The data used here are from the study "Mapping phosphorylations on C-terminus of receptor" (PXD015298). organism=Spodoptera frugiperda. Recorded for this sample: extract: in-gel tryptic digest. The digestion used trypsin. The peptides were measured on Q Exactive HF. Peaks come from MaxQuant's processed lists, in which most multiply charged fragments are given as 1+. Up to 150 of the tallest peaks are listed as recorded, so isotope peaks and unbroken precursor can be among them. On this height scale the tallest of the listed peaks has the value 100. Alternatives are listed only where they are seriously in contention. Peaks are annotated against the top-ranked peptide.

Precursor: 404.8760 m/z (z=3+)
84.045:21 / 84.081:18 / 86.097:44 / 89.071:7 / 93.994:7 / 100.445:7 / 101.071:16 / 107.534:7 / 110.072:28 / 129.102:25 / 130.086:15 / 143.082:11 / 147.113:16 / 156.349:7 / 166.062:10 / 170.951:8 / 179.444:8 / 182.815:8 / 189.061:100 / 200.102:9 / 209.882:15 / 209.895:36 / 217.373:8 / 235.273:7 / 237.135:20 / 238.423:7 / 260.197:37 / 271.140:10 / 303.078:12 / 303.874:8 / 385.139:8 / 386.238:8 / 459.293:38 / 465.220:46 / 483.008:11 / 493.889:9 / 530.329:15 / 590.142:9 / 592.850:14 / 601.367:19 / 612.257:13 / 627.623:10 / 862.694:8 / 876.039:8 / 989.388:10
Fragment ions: 465.220 b4, 86.097 imm(L/I), 459.293 y4, 260.197 y2, 110.072 imm(H), 129.102 y1-H2O, 84.045 imm(Q-NH3), 237.135 b2, 601.367 y6, 84.081 imm(K-NH3), 101.071 imm(Q), 147.113 y1, 130.086 y1-NH3, 530.329 y5, 612.257 b5, 271.140 AAQ internal
Suggested sequence: VHNNM[+15.9949]AAAQLK
Confidence: almost certain
Precursor error: -1.6 ppm
Intensity explained: 50%
Bond coverage: 7 of 10
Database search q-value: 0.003
Measured neutral mass: 1211.606 Da